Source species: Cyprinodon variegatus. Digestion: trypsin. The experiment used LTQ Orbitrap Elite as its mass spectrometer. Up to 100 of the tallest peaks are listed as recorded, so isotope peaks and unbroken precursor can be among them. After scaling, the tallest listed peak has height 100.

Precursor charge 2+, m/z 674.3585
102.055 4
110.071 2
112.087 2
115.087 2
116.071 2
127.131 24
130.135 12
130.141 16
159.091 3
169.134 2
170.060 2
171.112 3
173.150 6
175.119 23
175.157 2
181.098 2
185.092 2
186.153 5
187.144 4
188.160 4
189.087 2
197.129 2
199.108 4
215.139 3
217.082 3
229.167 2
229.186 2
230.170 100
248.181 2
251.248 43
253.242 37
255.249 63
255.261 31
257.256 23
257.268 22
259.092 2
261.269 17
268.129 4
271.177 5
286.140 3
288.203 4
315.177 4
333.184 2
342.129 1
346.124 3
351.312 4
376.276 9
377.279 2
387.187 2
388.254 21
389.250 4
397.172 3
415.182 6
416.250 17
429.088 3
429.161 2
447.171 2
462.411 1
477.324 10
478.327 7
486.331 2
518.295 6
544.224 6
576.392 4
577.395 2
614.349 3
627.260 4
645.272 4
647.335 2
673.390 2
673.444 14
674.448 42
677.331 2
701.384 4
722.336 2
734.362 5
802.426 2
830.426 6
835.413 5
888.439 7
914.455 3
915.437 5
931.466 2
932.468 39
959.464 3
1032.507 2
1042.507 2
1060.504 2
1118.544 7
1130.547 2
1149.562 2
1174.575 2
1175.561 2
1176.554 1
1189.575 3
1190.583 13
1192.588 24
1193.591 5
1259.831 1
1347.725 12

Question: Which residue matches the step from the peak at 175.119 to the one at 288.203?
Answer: A gap of 113.084 fits leucine or isoleucine (L/I), residue mass 113.084.

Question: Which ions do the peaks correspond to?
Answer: 175.119: y1+ +R, 288.203: y2+ +L, 389.250: y3+ +T, 518.295: y4+ +E, 647.335: y5+ +E, 734.362: y6+ +S, 835.413: y7+ +T, 932.468: y8+ +P, 416.250: b1+ +(+229.16)-W, 614.349: b3+ +PT, 701.384: b4+ +S, 830.426: b5+ +E, 959.464: b6+ +E, 1060.504: b7+ +T, 271.177: y2-NH3+, 914.455: y8-H2O+, 915.437: y8-NH3+, 1042.507: b7-H2O+, 388.254: a1+, 673.390: a4+, 802.426: a5+, 931.466: a6+, 268.129: int. PTS-H2O, 286.140: int. PTS, 346.124: int. SEE, 415.182: int. PTSE, 447.171: int. TSEE, 544.224: int. PTSEE, 645.272: int. PTSEET, 102.055: E immonium, 112.087: R-NH3 immonium, 159.091: W immonium, 230.170: tag ion, 127.131: reporter, 130.135: reporter, 130.141: reporter

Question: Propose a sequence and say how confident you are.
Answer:
  (+229.16)-WPTSEETLR: 99%

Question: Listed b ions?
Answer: b1, b3, b4, b5, b6 and b7.